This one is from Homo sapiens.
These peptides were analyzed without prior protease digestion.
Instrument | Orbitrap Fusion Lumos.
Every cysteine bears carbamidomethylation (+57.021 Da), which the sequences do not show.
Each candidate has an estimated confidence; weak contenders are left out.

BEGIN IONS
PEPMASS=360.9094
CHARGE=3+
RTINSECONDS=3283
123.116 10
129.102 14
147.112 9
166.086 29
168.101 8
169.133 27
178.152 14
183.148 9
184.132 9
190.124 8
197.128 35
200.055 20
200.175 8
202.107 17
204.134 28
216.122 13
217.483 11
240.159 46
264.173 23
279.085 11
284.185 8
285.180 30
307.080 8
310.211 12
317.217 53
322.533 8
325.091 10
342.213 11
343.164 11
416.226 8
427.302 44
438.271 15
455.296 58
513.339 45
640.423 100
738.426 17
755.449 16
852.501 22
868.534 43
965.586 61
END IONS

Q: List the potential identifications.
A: KVNIIPVIGK (prob. 0.99)

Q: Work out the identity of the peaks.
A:
129.102,y1-H2O
147.112,y1
200.175,a2
204.134,y2
310.211,internal IPV
317.217,y3
342.213,b3
427.302,a4
438.271,b4-NH3
455.296,b4
513.339,y5

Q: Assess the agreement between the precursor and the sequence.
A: The mass error is -0.3 ppm, as the calculated m/z is 360.9095.

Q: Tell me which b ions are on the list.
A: b3 and b4.

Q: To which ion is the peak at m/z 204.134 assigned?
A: The signal at m/z 204.134 corresponds to y2, namely the last 2 residues (GK), charge 1+.

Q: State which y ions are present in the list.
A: y1, y2, y3 and y5.